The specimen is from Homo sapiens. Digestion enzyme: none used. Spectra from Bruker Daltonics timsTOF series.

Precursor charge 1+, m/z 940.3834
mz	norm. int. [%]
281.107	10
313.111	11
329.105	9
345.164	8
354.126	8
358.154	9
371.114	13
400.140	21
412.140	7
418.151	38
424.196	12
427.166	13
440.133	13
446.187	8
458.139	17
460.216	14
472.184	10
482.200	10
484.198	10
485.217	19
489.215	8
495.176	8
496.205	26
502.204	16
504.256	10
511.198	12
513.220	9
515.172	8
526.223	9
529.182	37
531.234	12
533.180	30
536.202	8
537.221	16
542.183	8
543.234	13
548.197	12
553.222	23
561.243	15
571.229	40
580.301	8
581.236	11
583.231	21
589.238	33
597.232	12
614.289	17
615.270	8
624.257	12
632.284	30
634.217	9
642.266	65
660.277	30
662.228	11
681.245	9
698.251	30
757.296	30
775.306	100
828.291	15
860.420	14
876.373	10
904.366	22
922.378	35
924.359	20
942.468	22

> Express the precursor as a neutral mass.
Taking the proton mass 1.00728 off the m/z and then multiplying by 1 gives 939.376 Da.

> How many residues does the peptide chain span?
9 residues.

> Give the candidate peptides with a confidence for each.
LEDSGSADF [firm]

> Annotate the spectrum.
775.306 b_8; 642.266 b_7-H2O; 571.229 b_6-H2O; 922.378 parent-H2O; 589.238 b_6; 698.251 y_7; 660.277 b_7; 757.296 b_8-H2O; 632.284 a_7; 496.205 y_5; 583.231 y_6; 502.204 b_5; 561.243 a_6; 427.166 b_4-H2O; 484.198 b_5-H2O; 281.107 y_2; 358.154 b_3

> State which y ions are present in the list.
y2, y5, y6 and y7.